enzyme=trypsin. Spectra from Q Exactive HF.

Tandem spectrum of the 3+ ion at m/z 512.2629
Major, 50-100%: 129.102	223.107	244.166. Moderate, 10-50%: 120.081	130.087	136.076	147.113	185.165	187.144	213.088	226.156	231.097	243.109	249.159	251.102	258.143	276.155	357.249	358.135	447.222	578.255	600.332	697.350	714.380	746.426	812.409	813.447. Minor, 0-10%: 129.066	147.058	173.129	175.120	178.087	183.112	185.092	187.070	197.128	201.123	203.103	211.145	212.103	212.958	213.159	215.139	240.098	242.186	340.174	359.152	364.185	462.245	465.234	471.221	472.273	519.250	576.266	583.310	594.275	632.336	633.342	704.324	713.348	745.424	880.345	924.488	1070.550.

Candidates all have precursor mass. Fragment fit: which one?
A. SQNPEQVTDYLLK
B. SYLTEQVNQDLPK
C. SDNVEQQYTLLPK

B = SYLTEQVNQDLPK.

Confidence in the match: almost certain, 99%
Annotation: 223.107 [a2+], 129.102 [y1-H2O+], 244.166 [y2+], 251.102 [b2+], 714.380 [y6+], 136.076 [immonium Y], 147.113 [y1+], 358.135 [int(NQD)], 813.447 [y7+], 213.088 [int(TE-H2O)], 357.249 [y3+], 231.097 [int(TE)], 697.350 [y6-NH3+], 226.156 [y2-H2O+], 600.332 [y5+], 243.109 [int(NQ)], 447.222 [b4-H2O+], 187.144 [int(LT-CO)], 130.087 [y1-NH3+], 215.139 [int(LT)], 576.266 [b5-H2O+], 364.185 [b3+], 472.273 [y4+], 594.275 [b5+], 471.221 [int(EQVN)], 462.245 [y8-H2O++], 465.234 [b4+], 197.128 [int(LT-H2O)], 203.103 [int(TE-CO)], 704.324 [b6-H2O+], 583.310 [y5-NH3+], 211.145 [int(LP)], 1070.550 [y9+], 924.488 [y8-NH3+]